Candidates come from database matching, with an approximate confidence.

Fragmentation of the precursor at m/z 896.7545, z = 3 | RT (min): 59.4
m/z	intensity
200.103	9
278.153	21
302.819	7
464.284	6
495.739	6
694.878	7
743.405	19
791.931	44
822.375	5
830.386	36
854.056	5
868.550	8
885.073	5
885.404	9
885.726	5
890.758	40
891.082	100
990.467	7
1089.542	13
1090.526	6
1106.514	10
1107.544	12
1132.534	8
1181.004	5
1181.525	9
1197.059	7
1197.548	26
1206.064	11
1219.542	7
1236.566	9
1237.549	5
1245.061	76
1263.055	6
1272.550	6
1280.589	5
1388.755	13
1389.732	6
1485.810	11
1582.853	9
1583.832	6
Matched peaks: 200.103 b2; 278.153 y2; 830.386 y20+++; 890.758 precursor-H2O+++; 891.082 precursor-NH3+++; 1132.534 b19-H2O++; 1197.059 b20-H2O++; 1197.548 b20-NH3++; 1206.064 b20++; 1236.566 y20-NH3++; 1245.061 y20++; 1263.055 b21-NH3++; 1280.589 y21++
Best candidate: QAPEEEEEREEEQLNRTLAEMK 60%

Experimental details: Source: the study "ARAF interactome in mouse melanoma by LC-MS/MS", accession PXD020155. The material is from Mus musculus. Protein digestion was performed with trypsin. How were the spectra acquired? On Q Exactive HF-X, using HCD.